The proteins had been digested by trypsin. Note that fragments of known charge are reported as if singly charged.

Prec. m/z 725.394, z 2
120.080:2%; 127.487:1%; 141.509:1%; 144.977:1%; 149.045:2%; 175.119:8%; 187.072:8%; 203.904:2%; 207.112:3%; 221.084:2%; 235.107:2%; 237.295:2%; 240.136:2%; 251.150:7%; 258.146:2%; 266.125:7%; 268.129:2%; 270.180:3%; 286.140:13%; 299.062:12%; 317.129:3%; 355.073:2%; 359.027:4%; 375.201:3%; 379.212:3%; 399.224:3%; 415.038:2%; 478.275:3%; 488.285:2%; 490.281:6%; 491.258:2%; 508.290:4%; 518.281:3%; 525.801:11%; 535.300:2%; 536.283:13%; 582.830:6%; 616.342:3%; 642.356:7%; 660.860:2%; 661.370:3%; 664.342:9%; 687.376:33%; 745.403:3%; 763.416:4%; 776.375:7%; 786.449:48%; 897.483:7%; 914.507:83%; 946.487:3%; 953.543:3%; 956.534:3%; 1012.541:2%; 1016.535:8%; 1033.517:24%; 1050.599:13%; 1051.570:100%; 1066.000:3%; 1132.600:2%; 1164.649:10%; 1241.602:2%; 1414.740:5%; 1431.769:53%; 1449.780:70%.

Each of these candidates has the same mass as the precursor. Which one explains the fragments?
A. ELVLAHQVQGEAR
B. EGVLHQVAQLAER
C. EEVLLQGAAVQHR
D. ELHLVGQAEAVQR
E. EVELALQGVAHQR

Chosen: B (EGVLHQVAQLAER). Tally of matched b and y ions: 3 for A, 16 for B, 3 for C, 2 for D and 3 for E.

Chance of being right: 99%
Explained peaks:
ion	m/z
y1	175.12
b2	187.07
int(LH)	251.15
a3	258.15
int(HQ)	266.13
b3-H2O	268.13
int(GVL)	270.18
b3	286.14
y3	375.20
int(LHQ)	379.21
b4	399.22
int(VLHQ)	478.28
y4	488.29
a5	508.29
b5	536.28
y10^2+	582.83
y5	616.34
b6	664.34
y6	687.38
b7-H2O	745.40
b7	763.42
y7	786.45
y8-NH3	897.48
y8	914.51
y9	1051.57
y10	1164.65
precursor	1449.78